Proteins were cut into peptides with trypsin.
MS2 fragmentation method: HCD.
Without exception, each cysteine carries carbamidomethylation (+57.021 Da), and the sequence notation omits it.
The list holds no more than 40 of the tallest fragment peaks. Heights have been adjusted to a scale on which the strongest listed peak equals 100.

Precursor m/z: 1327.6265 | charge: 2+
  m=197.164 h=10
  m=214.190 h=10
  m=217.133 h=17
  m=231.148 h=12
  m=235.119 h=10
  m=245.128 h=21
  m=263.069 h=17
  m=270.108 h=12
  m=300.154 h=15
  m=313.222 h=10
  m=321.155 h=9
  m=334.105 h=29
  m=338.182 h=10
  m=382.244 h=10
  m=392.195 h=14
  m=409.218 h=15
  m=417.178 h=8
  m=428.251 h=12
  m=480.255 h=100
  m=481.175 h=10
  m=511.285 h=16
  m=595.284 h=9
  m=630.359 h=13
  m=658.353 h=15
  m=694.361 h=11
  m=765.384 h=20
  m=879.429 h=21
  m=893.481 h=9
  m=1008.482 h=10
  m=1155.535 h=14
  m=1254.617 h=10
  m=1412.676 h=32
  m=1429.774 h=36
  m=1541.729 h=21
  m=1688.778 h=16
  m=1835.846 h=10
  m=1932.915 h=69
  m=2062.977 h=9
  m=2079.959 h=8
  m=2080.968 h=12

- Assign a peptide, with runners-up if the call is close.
  KIADM[Oxidation]FPFFEGTVFENGIDAAYR
Certainty: 0.90

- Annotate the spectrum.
  338.18 y2
409.22 y3
480.26 y4
595.28 y5
765.38 y7
879.43 y8
1008.48 y9
1155.54 y10
1254.62 y11
1412.68 y13
1541.73 y14
1688.78 y15
1835.85 y16
1932.92 y17
2079.96 y18
313.22 b3
428.25 b4
321.16 y2-NH3
392.20 y3-NH3
2062.98 y18-NH3
511.29 b5-CH4SO
658.35 b6-CH4SO
214.19 a2
217.13 int. FP-CO
245.13 int. FP
263.07 int. DM[Oxidation]
300.15 int. IAD
334.11 int. ADM[Oxidation]
481.18 int. ADM[Oxidation]F
2080.97 y18 13C